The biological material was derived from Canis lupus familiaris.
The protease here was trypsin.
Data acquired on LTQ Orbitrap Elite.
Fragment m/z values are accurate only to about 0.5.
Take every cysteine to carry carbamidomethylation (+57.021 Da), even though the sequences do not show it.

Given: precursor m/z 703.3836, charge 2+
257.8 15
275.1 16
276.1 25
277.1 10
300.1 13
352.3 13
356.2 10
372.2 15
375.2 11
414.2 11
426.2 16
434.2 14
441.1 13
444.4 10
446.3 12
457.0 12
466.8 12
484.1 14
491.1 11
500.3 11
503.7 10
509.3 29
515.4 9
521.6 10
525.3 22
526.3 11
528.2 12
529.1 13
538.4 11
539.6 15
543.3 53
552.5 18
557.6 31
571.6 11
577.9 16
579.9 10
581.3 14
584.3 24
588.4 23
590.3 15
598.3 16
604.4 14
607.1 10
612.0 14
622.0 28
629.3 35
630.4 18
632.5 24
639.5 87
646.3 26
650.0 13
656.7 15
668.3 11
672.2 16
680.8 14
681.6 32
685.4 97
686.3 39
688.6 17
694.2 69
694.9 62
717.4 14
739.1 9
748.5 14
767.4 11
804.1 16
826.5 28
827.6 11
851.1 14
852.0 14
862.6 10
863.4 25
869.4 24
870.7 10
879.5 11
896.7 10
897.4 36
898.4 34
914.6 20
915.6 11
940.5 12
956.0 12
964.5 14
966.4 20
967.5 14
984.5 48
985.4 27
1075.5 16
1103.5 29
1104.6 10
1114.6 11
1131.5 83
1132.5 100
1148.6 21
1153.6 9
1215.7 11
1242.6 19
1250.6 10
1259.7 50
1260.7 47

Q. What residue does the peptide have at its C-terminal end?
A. Lysine (K)

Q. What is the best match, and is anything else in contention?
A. REGVTPWASFKK [0.99]

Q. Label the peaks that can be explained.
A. 275.1: y2+ +KK | 509.3: y4+ +SF | 863.4: y7+ +PWA | 964.5: y8+ +T | 543.3: b5+ | 826.5: b7+ +PW | 897.4: b8+ +A | 984.5: b9+ +S | 1131.5: b10+ +F | 1259.7: b11+ +K | 525.3: b5-H2O+ | 966.4: b9-H2O+ | 1242.6: b11-NH3+ | 414.2: a4+ | 694.2: parent-H2O++ | 827.6: b7+ 13C | 967.5: b9-H2O+ 13C | 985.4: b9+ 13C | 1260.7: b11+ 13C